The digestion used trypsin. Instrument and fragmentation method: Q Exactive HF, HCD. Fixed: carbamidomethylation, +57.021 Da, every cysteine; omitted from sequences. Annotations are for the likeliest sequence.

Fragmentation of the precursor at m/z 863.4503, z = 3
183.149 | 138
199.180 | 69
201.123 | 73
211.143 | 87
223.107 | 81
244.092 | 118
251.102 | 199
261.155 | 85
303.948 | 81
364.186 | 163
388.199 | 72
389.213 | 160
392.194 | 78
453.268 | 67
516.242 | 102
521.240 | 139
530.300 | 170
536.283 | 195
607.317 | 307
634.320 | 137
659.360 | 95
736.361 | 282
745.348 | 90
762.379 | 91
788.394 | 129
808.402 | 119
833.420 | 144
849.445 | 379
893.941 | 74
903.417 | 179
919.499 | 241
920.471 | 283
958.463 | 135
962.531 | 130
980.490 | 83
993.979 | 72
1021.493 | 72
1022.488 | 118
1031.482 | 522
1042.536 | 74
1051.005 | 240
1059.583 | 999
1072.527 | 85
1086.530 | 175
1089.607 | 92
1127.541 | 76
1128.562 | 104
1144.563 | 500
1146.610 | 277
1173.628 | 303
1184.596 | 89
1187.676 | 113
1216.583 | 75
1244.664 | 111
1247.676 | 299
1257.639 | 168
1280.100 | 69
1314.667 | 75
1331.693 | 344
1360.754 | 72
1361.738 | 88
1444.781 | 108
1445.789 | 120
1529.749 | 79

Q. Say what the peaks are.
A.
mz,ion
389.213,y4
536.283,y5 +F
607.317,y6 +A
736.361,y7 +E
849.445,y8 +L
962.531,y9 +L
1059.583,y10 +P
530.300,y10²⁺
1173.628,y11 +N
1244.664,y12 +A
1331.693,y13 +S
1444.781,y14 +I
388.199,b3 +KMQ
659.360,b6 +GTL
788.394,b7 +E
903.417,b8 +D
1031.482,b9 +Q
516.242,b9²⁺
1144.563,b10 +I
1257.639,b11 +I
1529.749,b14 +SAN
201.123,y2-NH3
1314.667,y13-NH3
1127.541,b10-NH3
183.149,PL-CO internal
211.143,PL internal
244.092,DQ internal
453.268,PLLE internal
1445.789,y14 13C

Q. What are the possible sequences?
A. KMQGTLEDQIISANPLLEAFGNAK
ID confidence: 0.99

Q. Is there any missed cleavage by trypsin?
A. 1 (after K1).